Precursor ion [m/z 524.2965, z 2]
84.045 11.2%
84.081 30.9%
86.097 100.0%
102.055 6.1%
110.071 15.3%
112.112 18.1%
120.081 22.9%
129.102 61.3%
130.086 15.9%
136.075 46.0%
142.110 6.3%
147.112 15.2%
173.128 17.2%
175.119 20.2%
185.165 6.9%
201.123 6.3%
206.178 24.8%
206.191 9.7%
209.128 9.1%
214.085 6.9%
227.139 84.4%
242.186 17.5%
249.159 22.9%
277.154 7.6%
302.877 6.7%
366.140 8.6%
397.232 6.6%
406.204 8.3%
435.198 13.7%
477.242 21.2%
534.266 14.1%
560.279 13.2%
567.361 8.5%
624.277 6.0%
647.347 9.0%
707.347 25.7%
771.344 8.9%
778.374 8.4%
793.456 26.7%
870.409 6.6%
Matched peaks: 84.045 [Imm-E-H2O], 84.081 [Imm-K-NH3], 86.097 [Imm-L/I], 102.055 [Imm-E], 110.071 [Imm-H], 129.102 [y1-H2O], 130.086 [y1-NH3], 147.112 [y1], 227.139 [a2], 242.186 [y2-H2O], 397.232 [y7²⁺], 435.198 [internal PEHA], 534.266 [internal PEHAV], 567.361 [y5], 647.347 [internal PEHAVL], 793.456 [y7]
Candidate: [Delta:H(2)C(2)]-DLPEHAVLK
Conf.: 35%
Precursor neutral mass: 1046.578 Da

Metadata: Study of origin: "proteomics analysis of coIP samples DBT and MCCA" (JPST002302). Taxon: Mus musculus. Sample details: genotype: wild type; treatment: IgG control pull-down. Protease for the digest: trypsin. Instrument = Q Exactive; fragmentation = HCD.